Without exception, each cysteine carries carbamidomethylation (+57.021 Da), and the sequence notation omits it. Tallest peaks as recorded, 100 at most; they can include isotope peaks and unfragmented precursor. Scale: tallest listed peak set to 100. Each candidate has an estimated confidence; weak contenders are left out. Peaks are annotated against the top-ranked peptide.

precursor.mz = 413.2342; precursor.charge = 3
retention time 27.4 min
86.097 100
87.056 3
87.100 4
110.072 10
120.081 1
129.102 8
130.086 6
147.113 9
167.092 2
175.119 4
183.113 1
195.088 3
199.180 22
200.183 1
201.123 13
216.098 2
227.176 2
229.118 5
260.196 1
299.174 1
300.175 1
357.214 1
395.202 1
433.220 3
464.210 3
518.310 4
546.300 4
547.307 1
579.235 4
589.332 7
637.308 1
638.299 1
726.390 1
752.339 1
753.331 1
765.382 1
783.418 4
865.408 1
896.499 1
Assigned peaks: 147.113 y1 | 260.196 y2 | 589.332 y5 | 726.390 y6 | 783.418 y7 | 896.499 y8 | 227.176 b2 | 546.300 b10^2+ | 129.102 y1-18 | 130.086 y1-17 | 357.214 y3-17 | 199.180 a2 | 167.092 GH-28 internal | 195.088 GH internal | 201.123 ID-28 internal | 216.098 SQ internal | 229.118 ID internal | 395.202 LGHS internal | 86.097 Imm-L/I | 87.056 Imm-N | 110.072 Imm-H | 87.100 Imm-L/I isotope | 200.183 a2 isotope
Call: LIDLGHSQNIK
Estimated confidence: very likely
Other candidates: none
Modifications: none; Calculated mass: 1236.6826 Da; Error: -1.5 ppm; Intensity explained: 88%; Observed mass: 1236.681 Da

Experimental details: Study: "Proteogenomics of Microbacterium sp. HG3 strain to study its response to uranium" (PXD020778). The specimen is from Microbacterium sp. Experimental condition: strain: HG3. Protein cleavage by trypsin. Note that the instrument was Q Exactive HF.